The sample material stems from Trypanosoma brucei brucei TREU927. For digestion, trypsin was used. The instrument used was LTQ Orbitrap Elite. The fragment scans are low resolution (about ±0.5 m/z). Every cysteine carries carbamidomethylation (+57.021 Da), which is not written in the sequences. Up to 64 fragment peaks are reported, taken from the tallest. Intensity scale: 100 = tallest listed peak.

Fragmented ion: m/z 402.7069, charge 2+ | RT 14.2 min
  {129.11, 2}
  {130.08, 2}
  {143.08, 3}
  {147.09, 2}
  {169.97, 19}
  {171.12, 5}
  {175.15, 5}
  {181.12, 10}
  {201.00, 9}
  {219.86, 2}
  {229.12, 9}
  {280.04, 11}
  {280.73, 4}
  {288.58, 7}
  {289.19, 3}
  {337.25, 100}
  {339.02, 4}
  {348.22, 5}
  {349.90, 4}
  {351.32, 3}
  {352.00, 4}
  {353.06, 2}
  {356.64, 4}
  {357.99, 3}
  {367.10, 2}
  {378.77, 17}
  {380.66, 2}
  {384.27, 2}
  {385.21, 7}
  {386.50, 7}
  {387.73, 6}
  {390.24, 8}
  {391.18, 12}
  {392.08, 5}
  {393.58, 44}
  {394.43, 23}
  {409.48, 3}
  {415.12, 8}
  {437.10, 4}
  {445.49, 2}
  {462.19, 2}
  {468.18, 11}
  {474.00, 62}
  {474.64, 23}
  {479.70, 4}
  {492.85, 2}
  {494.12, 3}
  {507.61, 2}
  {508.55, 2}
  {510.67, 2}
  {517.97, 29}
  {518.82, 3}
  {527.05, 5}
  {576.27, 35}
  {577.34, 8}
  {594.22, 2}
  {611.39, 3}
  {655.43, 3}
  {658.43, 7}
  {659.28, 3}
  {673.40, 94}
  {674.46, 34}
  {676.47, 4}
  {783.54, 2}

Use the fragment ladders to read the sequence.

The neutral mass calculated from the precursor m/z 402.7069 and charge 2+ is 803.399 Da.

Reading from the C-terminal end, the y series starts at water plus a proton (19.018):
y1 147.09: +128.07 = K/Q
y3 289.19: +142.10 = perhaps A + A
y4 390.24: +101.05 = T
y5 576.27: +186.03 = W
y6 673.40: +97.13 = P
Mass difference, last y ion to MH+: 131.01 = M

b ions in order from the N-terminus, measured from a proton (1.007):
b2 229.12: +228.11 = possibly D + L/I, or E + V, or M + P, or N + N (order not shown)
b3 415.12: +186.00 = W
b ion 658.43: +243.31 = possibly D + K/Q, or E + N, or G + W, or R + S (order not shown)
Step from the final b ion to the whole peptide (MH+ - H2O): 127.97 = K/Q

Partial sequence: MPWT[142.10](K/Q).

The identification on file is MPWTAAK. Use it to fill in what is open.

- AA: calculated 142.074, observed 142.10
Total: 803.400 Da calculated, 803.399 Da from the precursor.

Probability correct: 0.95
Fragment matches: 337.25 = y6²⁺, 673.40 = y6, 393.58 = precursor-H2O²⁺, 576.27 = y5, 674.46 = y6 isotope, 229.12 = b2, 201.00 = a2 or y2-NH3, 577.34 = y5 isotope, 415.12 = b3, 390.24 = y4, 658.43 = b6, 289.19 = y3, 655.43 = y6-H2O, 659.28 = b6 isotope, 129.11 = y1-H2O, 147.09 = y1